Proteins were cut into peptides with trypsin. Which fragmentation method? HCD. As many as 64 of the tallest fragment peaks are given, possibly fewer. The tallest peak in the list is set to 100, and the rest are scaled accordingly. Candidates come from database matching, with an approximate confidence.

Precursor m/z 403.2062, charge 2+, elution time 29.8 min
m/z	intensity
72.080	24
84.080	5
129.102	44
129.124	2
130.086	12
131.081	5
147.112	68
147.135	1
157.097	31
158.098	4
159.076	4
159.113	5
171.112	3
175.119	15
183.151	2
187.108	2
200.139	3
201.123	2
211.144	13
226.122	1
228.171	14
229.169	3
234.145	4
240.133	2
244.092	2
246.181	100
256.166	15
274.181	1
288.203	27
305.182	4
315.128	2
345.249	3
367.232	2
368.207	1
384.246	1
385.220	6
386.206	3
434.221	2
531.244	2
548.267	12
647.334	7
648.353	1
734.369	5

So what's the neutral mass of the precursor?
A neutral mass of 804.398 Da follows from (m/z − 1.00728) × 2.

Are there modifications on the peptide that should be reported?
Nope.

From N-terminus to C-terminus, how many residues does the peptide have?
The peptide is 8 residues long.

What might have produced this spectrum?
1) ASVNEASK	almost certain, 99%

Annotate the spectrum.
72.080: imm. V; 84.080: imm. K-NH3; 129.102: y1-H2O; 130.086: y1-NH3; 131.081: a2; 147.112: y1; 159.076: b2; 234.145: y2; 240.133: b3-H2O; 305.182: y3; 315.128: int. NEA; 434.221: y4; 531.244: y5-NH3; 548.267: y5; 647.334: y6; 734.369: y7

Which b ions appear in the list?
b2.

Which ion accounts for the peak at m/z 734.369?
The annotation at m/z 734.369 is y7, which stands for the last 7 residues (SVNEASK), charge 1+.

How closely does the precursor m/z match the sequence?
Against the calculated m/z of 403.2061, the error is +0.1 ppm.

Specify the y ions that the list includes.
y1, y2, y3, y4, y5, y6 and y7.